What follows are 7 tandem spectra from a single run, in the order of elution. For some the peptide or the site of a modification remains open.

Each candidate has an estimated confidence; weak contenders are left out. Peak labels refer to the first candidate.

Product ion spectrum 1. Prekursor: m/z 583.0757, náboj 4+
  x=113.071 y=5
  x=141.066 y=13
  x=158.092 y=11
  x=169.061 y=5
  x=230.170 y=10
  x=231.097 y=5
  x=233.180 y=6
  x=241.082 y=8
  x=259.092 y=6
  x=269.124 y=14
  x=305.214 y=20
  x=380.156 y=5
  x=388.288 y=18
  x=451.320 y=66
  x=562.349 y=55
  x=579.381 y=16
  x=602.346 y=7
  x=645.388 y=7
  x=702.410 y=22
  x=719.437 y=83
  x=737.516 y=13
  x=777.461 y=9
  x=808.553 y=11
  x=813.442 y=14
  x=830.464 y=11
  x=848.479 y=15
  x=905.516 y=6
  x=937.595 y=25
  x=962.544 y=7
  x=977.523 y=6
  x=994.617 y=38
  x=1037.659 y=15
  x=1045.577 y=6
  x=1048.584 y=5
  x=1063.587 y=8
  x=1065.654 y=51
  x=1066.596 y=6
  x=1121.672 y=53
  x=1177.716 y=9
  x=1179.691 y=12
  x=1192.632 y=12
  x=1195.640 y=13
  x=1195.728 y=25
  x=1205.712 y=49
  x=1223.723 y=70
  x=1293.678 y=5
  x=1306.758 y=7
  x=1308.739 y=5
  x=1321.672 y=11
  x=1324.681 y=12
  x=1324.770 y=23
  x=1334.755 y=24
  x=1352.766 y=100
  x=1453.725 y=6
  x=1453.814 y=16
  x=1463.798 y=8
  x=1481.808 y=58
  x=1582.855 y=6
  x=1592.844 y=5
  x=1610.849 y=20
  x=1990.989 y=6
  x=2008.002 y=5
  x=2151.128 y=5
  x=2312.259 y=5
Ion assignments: {"451.320": "y1+", "579.381": "y2+", "719.437": "y4+", "848.479": "y5+", "977.523": "y6+", "737.516": "b1+", "808.553": "b2+", "937.595": "b3+", "994.617": "b4+", "1065.654": "b5+", "1223.723": "b7+", "1352.766": "b8+", "1481.808": "b9+", "1610.849": "b10+", "562.349": "y2-NH3+", "645.388": "y3-NH3+", "702.410": "y4-NH3+", "830.464": "y5-H2O+", "1205.712": "b7-H2O+", "1334.755": "b8-H2O+", "1463.798": "b9-H2O+", "1592.844": "b10-H2O+", "1037.659": "a5+", "1195.728": "a7+", "1324.770": "a8+", "1453.814": "a9+", "1582.855": "a10+", "113.071": "internal GT[Dehydrated]-CO", "141.066": "internal GT[Dehydrated]", "231.097": "internal TE", "241.082": "internal EE-H2O", "259.092": "internal EE", "269.124": "internal GT[Dehydrated]Q", "305.214": "tag ion"}
Putative IDs:
1. [TMTpro]-K[TMTpro]AEGAGTEEEGT[Dehydrated]QK[TMTpro], probability 90%
Elemental formula: C81[13C]21H168N20[15N]6O34
Intensity explained: 76%

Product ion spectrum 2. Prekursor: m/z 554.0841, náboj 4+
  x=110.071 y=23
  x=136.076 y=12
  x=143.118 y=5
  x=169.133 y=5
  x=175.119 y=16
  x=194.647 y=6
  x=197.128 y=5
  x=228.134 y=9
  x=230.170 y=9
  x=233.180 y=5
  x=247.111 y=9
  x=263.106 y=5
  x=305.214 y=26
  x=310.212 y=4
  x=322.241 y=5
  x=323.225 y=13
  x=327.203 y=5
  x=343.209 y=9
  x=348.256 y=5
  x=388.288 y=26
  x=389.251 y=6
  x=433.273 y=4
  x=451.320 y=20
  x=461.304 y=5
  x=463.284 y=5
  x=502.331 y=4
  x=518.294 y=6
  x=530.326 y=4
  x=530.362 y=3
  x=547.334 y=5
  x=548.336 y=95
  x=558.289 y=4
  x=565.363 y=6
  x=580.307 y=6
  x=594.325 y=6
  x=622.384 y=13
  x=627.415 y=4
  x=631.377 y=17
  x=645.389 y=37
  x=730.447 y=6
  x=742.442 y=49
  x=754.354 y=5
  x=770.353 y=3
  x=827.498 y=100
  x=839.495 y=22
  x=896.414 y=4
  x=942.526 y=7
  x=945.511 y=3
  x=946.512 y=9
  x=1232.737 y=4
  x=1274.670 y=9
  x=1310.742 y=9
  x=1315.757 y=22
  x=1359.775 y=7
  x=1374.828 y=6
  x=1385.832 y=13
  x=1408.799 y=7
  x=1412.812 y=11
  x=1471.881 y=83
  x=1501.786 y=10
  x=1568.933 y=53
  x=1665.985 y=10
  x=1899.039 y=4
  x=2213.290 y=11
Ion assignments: {"175.119": "y1+", "389.251": "y3+", "518.294": "y4+", "631.377": "y5+", "730.447": "y6+", "827.498": "y7+", "942.526": "y8+", "1374.828": "y9+", "1471.881": "y10+", "1568.933": "y11+", "1665.985": "y12+", "548.336": "b2+", "645.389": "b3+", "742.442": "b4+", "839.495": "b5+", "530.326": "b2-H2O+", "169.133": "internal PV-CO", "197.128": "internal PV", "310.212": "internal PVI", "530.362": "internal PK[TMTpro]", "627.415": "internal PPK[TMTpro]", "305.214": "tag ion"}
Putative IDs:
1. K[TMTpro]DPPPK[TMTpro]DPVIETIR, probability 85%
2. [TMTpro]-KDPPPK[TMTpro]DPVIETIR, probability 10%
The peaks do not settle the modification site.
Elemental formula: C88[13C]14H171N21[15N]4O28
Intensity explained: 61%

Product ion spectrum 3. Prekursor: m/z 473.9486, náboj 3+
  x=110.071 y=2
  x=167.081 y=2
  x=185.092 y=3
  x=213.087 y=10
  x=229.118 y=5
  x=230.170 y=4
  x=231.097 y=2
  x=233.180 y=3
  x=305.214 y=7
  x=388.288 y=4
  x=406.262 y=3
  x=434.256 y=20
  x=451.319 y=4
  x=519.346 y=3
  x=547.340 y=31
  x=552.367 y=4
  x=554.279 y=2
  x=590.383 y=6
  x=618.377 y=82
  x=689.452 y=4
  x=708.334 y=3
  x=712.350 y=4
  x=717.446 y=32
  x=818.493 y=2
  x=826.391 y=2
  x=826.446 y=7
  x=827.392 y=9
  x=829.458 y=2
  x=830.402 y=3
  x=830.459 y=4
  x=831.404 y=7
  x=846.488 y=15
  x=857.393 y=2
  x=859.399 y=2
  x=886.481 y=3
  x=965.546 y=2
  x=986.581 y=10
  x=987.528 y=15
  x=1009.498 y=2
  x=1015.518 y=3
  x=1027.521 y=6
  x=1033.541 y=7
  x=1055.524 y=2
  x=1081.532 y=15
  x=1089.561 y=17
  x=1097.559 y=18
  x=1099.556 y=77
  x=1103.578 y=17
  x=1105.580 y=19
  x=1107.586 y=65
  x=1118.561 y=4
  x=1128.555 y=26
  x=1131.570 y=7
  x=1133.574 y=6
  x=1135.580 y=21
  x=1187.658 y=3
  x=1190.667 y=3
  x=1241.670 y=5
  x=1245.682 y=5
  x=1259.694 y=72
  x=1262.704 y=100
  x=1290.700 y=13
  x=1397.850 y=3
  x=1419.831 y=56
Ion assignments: {"451.319": "y1+", "552.367": "y2+", "986.581": "y6+", "434.256": "b1+", "547.340": "b2+", "618.377": "b3+", "717.446": "b4+", "406.262": "a1+", "519.346": "a2+", "590.383": "a3+", "689.452": "a4+", "1419.831": "parent+", "305.214": "tag ion"}
Putative IDs:
1. [TMTpro]-ELAVETK[TMTpro] plus a sodium ion in place of a proton (+21.982 Da), site not determined, probability 90%

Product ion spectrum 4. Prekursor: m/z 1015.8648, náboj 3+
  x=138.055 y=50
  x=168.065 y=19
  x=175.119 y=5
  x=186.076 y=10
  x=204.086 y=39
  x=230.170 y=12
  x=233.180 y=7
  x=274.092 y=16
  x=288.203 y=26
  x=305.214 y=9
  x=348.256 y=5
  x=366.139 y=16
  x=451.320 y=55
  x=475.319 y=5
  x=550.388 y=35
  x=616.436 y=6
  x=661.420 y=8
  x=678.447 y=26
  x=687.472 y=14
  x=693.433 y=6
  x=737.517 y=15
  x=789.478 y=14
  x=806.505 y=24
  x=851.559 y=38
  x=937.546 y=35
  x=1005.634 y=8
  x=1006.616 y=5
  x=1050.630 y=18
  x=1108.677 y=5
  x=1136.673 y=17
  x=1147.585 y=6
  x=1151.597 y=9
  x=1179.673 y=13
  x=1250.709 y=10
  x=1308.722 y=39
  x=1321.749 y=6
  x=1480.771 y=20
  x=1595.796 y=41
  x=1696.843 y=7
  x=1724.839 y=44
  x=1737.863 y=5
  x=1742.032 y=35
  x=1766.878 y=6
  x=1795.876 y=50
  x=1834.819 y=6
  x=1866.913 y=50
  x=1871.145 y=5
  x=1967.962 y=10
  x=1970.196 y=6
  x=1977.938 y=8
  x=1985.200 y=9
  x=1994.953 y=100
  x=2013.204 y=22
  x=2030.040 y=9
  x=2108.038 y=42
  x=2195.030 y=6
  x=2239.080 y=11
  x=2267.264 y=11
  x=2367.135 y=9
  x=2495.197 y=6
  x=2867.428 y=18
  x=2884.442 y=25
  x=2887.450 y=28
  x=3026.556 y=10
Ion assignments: {"451.320": "y1+", "550.388": "y2+", "678.447": "y3+", "806.505": "y4+", "937.546": "y5+", "1050.630": "y6+", "1179.673": "y7+", "1250.709": "y8+", "1321.749": "y9+", "1737.863": "y13+", "2195.030": "y18+", "737.517": "b1+", "851.559": "b2+", "1005.634": "b4+", "1136.673": "b5+", "1308.722": "b7+", "1480.771": "b9+", "1595.796": "b10+", "1724.839": "b11+", "1795.876": "b12+", "1866.913": "b13+", "661.420": "y3-NH3+", "789.478": "y4-NH3+", "1977.938": "b14-H2O+", "1108.677": "a5+", "1696.843": "a11+", "305.214": "tag ion"}
Putative IDs:
1. [TMTpro]-K[TMTpro]NPGMGN[Deamidated]GDDEAAELMQQVK[TMTpro], probability 98%
Elemental formula: C110[13C]21H216N28[15N]6O43S2
Intensity explained: 49%

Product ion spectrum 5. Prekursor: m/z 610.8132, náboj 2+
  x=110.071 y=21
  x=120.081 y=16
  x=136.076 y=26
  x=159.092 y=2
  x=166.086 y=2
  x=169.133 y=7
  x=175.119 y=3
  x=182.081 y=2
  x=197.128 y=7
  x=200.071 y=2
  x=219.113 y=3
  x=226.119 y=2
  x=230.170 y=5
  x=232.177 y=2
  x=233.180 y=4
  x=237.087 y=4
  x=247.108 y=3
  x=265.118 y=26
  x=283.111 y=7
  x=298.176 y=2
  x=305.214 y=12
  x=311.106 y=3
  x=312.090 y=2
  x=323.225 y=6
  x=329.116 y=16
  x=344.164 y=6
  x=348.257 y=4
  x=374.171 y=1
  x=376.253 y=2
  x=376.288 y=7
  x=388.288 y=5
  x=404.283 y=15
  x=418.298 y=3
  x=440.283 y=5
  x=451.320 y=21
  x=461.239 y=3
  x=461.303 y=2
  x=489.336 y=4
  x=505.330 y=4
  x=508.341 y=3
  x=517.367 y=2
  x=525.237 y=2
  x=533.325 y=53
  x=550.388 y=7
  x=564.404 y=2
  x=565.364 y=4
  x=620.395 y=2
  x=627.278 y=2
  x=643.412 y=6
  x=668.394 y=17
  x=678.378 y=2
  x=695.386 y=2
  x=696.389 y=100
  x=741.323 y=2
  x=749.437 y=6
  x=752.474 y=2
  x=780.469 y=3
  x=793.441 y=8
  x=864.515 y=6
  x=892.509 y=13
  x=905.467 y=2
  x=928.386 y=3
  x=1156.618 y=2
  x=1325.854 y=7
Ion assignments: {"182.081": "y1+", "329.116": "y2+", "525.237": "y4+", "404.283": "b1+", "533.325": "b2+", "696.389": "b3+", "793.441": "b4+", "892.509": "b5+", "265.118": "y2-CH4SO+", "311.106": "y2-H2O+", "461.239": "y4-CH4SO+", "678.378": "b3-H2O+", "376.288": "a1+", "505.330": "a2+", "668.394": "a3+", "864.515": "a5+", "169.133": "internal PV-CO", "197.128": "internal PV", "344.164": "internal PVM[Oxidation]", "136.076": "Imm-Y", "305.214": "tag ion"}
Putative IDs:
1. [TMTpro]-VEYPVM[Oxidation]Y, probability 99%
Elemental formula: C51[13C]7H86N8[15N]2O16S
Intensity explained: 64%

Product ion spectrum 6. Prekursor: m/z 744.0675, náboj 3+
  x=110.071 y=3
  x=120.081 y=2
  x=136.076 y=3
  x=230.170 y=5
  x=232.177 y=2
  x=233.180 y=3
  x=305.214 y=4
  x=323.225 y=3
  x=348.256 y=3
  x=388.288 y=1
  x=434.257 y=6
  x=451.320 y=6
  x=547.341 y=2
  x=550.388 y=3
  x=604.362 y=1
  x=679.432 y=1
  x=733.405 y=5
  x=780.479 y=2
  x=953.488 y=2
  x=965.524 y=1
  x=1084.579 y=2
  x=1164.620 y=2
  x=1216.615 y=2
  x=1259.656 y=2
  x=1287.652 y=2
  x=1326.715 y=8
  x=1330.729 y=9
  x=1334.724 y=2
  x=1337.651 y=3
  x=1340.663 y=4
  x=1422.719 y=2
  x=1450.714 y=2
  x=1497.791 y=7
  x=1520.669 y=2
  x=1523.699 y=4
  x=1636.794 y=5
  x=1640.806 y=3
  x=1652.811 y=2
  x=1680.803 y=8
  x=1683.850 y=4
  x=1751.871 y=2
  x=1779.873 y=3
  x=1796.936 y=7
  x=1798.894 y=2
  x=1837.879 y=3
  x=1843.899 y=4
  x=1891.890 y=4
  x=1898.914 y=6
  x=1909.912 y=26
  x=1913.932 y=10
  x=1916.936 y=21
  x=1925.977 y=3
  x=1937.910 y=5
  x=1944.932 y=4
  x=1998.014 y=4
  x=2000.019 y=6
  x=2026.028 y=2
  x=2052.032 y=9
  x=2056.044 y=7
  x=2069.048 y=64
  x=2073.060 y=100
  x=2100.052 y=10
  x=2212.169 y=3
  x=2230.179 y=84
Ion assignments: nothing assigned
Putative IDs: not identified

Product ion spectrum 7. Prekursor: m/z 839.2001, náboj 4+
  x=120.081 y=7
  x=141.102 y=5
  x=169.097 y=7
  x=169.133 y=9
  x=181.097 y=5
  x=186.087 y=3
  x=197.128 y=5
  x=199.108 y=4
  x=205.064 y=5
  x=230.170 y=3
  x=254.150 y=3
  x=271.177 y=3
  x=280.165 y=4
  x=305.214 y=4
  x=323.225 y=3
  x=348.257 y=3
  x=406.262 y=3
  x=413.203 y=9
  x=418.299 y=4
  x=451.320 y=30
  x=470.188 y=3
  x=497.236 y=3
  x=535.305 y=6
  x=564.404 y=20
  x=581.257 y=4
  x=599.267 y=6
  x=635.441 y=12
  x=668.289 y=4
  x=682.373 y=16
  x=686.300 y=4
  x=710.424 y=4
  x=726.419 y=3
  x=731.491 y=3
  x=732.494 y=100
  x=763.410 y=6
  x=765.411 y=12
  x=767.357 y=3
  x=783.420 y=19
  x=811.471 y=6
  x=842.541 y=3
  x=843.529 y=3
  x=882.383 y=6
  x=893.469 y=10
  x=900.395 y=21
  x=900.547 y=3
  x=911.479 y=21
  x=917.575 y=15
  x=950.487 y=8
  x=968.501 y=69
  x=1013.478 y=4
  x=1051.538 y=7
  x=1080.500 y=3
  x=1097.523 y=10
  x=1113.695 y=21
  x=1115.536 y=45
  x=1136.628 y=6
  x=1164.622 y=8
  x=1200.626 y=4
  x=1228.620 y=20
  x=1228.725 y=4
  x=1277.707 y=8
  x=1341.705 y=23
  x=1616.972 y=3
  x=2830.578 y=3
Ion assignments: {"451.320": "y1+", "564.404": "y2+", "635.441": "y3+", "732.494": "y4+", "917.575": "y6+", "1113.695": "y8+", "1228.725": "y9+", "406.262": "b1+", "535.305": "b2+", "682.373": "b3+", "783.420": "b4+", "911.479": "b5+", "968.501": "b6+", "1115.536": "b7+", "1228.620": "b8+", "1341.705": "b9+", "843.529": "y5-NH3+", "900.547": "y6-NH3+", "765.411": "b4-H2O+", "893.469": "b5-H2O+", "950.487": "b6-H2O+", "1051.538": "b7-CH4SO+", "1097.523": "b7-H2O+", "1164.622": "b8-CH4SO+", "1277.707": "b9-CH4SO+", "1200.626": "a8+", "141.102": "internal PA-CO", "169.097": "internal PA", "169.133": "internal PV-CO", "181.097": "internal PT-H2O", "186.087": "internal QG", "197.128": "internal PV", "199.108": "internal PT", "205.064": "internal GM[Oxidation]", "254.150": "internal PVG", "413.203": "internal PTVN[Deamidated]", "599.267": "internal PTVN[Deamidated]GE", "120.081": "Imm-F", "305.214": "tag ion"}
Putative IDs:
1. [TMTpro]-TEFTQGM[Oxidation]ILPTVN[Deamidated]GESVDPVGQPALK[TMTpro], probability 90%
Elemental formula: C136[13C]14H243N31[15N]4O48S
Intensity explained: 83%

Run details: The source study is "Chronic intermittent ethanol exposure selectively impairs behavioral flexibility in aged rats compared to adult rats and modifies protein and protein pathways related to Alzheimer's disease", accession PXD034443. The sample material stems from Rattus norvegicus. Experimental condition: material: hippocampus; time: aged (70 weeks old at start); tmt mix: ethanol gavage and water gavage rats; fraction: 22. Peptides were produced with trypsin as the protease. For these measurements the instrument was Q Exactive HF.